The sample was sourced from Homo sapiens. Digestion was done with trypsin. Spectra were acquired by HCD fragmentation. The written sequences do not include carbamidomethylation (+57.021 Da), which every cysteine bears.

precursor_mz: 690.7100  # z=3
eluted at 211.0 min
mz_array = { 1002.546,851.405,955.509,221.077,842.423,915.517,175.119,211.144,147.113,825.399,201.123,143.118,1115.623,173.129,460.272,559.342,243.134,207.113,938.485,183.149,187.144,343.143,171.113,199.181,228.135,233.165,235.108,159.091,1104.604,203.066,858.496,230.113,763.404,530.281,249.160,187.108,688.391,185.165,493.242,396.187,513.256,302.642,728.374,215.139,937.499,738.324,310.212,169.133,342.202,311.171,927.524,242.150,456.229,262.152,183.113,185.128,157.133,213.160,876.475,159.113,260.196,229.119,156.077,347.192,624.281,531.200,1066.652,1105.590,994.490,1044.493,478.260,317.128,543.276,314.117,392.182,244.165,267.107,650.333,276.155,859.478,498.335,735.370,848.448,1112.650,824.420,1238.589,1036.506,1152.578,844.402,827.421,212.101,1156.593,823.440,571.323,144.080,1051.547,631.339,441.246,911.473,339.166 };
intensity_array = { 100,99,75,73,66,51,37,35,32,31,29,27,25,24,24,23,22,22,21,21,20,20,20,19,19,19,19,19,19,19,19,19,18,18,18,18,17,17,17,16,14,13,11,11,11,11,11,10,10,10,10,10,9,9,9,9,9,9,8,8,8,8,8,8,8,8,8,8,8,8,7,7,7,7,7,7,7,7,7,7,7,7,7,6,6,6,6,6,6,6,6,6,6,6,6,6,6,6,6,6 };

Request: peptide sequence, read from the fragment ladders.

Precursor record: m/z 690.7100 | charge 3+ | neutral mass 2069.108 Da.

y-ion series, C-terminus onward, starting at 19.018 (water plus a proton):
y1 147.113: +128.095 = K
y2 276.155: +129.042 = E
y3 347.192: +71.037 = A
y4 460.272: +113.080 = L/I
y5 559.342: +99.070 = V
y6 688.391: +129.049 = E
y8 858.496: +170.105 = a mass that would fit A + V, or G + L/I
y9 915.517: +57.021 = G
y10 1002.546: +87.029 = S
y11 1115.623: +113.077 = L/I
From the last y ion to the whole peptide (MH+): 954.49 = a gap, left open

The b-ion series, read from the N-terminus, with a start of 1.007 (one proton):
b? 171.113: +170.106 = a mass that would fit A + V, or G + L/I
b? 728.374: +557.261 = a gap, left open
b? 842.423: +114.049 = N
b? 955.509: +113.086 = L/I

Putting the steps together: [170.106 Da][557.261 Da]NLLSG[170.105 Da]EVLAEK. This is not a full sequence. L = Leu or Ile.

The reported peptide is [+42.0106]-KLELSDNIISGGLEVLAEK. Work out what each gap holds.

170.106 Da is [+42.0106]-K, whose residues add up to 170.106.
557.261 Da is LELSD, whose residues add up to 557.270.
170.105 Da is GL, whose residues add up to 170.106.
Peptide mass: 2069.126 Da (calculated).

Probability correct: 0.99
Fragment annotation: 143.118 [a1]; 147.113 [y1]; 171.113 [b1]; 228.135 [int GGL]; 276.155 [y2]; 342.202 [int LEV]; 347.192 [y3]; 460.272 [y4]; 478.260 [b8++]; 559.342 [y5]; 688.391 [y6]; 728.374 [b6]; 824.420 [b7-H2O]; 825.399 [b7-NH3]; 842.423 [b7]; 858.496 [y8]; 915.517 [y9]; 937.499 [b8-H2O]; 938.485 [b8-NH3]; 955.509 [b8]; 1002.546 [y10]; 1051.547 [b9-NH3]; 1115.623 [y11]